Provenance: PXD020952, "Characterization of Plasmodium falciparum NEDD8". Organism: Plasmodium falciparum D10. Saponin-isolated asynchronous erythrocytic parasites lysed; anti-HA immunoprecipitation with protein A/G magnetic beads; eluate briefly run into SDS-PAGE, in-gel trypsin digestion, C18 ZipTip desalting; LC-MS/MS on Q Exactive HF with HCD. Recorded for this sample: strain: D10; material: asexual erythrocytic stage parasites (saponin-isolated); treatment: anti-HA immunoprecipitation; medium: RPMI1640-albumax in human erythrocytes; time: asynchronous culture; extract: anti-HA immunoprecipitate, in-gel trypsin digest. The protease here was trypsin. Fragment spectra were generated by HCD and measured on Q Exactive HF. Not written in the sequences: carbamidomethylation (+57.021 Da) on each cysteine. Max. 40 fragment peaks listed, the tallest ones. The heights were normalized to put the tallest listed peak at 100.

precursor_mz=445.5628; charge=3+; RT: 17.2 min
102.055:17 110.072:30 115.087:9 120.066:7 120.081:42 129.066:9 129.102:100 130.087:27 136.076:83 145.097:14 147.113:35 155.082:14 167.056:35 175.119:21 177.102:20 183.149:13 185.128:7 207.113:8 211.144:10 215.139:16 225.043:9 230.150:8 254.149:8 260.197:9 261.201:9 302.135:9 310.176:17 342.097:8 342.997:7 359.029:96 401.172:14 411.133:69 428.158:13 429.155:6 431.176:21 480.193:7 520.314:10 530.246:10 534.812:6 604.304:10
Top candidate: DKEHAYAPIYK
Conf.: probable
Modifications: none; Error: -0.1 ppm; Bonds covered: 3 of 10; Species: Plasmodium falciparum; Residues the ladder does not order: D1-A7, P8-I9
Ion assignments: immonium E 102.055, immonium H 110.072, y1-H2O 129.102, y1-NH3 130.087, immonium Y 136.076, y1 147.113, y2 310.176, y4 520.314